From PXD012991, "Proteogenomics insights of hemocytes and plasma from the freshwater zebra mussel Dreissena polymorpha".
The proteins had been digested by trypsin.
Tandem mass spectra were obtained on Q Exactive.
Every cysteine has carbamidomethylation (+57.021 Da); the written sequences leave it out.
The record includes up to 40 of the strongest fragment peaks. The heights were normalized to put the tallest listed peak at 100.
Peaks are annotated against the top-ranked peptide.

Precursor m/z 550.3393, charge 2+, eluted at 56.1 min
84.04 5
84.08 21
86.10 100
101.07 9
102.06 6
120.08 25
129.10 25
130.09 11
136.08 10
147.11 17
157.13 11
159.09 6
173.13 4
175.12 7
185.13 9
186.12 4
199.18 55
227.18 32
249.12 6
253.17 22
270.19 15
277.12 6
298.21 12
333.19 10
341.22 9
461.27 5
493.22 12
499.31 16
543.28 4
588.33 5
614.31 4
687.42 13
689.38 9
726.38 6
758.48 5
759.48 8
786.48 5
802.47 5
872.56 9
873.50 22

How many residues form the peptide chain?
Length: 11 residues.

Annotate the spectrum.
y1: 147.11
y6: 588.33
y7: 689.38
y8: 802.47
y9: 873.50
b2: 227.18
b3: 298.21
y1-H2O: 129.10
y1-NH3: 130.09
a2: 199.18
int(IA-CO): 157.13
int(IA): 185.13
imm(E-H2O): 84.04
imm(K-NH3): 84.08
imm(L/I): 86.10
imm(E): 102.06

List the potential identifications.
IIAITGAEALK
ID confidence: 99%
Other possibilities: nothing close

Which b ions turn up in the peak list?
b2 and b3.